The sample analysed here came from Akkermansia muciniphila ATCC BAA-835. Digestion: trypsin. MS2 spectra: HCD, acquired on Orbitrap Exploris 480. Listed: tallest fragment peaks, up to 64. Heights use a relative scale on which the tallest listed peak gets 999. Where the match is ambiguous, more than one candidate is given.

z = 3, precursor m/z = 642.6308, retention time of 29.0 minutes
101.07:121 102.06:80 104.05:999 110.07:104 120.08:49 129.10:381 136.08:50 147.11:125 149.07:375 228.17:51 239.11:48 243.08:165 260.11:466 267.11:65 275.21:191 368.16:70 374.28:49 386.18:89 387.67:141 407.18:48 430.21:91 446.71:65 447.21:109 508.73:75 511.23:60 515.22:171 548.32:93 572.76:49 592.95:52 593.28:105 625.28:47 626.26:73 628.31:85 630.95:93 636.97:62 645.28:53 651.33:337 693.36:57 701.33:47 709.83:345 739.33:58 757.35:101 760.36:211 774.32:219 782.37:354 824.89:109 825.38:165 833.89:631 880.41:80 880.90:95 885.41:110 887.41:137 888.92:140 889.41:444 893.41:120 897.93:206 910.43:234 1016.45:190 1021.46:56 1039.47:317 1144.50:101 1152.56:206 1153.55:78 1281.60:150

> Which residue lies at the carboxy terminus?
Lysine, K.

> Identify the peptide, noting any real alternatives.
MQFTHEIEQMCC(+71.04)VKK [fairly confident, 90%]

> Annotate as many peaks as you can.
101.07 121 imm Q
102.06 80 imm E
104.05 999 imm M
110.07 104 imm H
120.08 49 imm F
129.10 381 y1-18
136.08 50 n/a
147.11 125 y1
149.07 375 n/a
228.17 51 int(VK)
239.11 48 int(TH)
243.08 165 b2-17
260.11 466 b2
267.11 65 int(HE)
275.21 191 y2
368.16 70 n/a
374.28 49 y3
386.18 89 int(FTH)
387.67 141 b6(2+)
407.18 48 b3
430.21 91 n/a
446.71 65 n/a
447.21 109 y7-17(2+)
508.73 75 b8(2+)
511.23 60 y8-18(2+)
515.22 171 int(FTHE)
548.32 93 y4
572.76 49 b9(2+)
592.95 52 n/a
593.28 105 n/a
625.28 47 n/a
626.26 73 n/a
628.31 85 n/a
630.95 93 n/a
636.97 62 n/a
645.28 53 b5
651.33 337 y5
693.36 57 n/a
701.33 47 n/a
709.83 345 y11(2+)
739.33 58 n/a
757.35 101 n/a
760.36 211 y12(2+)
774.32 219 b6
782.37 354 y6
824.89 109 y13-18(2+)
825.38 165 y13-17(2+)
833.89 631 y13(2+)
880.41 80 n/a
880.90 95 n/a
885.41 110 n/a
887.41 137 b7
888.92 140 y14-18(2+)
889.41 444 y14-17(2+)
893.41 120 y7-17
897.93 206 y14(2+)
910.43 234 y7
1016.45 190 b8
1021.46 56 y8-18
1039.47 317 y8
1144.50 101 n/a
1152.56 206 y9
1153.55 78 n/a
1281.60 150 y10

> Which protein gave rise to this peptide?
NIF system FeS cluster assembly NifU N-terminal domain-containing protein (Amuc_1902, B2UNK0), residues 1 to 15.

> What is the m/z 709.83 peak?
Ion y11(2+) is the peak at m/z 709.83: the last 11 residues (HEIEQMCCVKK), charge 2+.

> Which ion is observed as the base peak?
The peak at m/z 104.05 comes from imm M, that is, the immonium ion of methionine.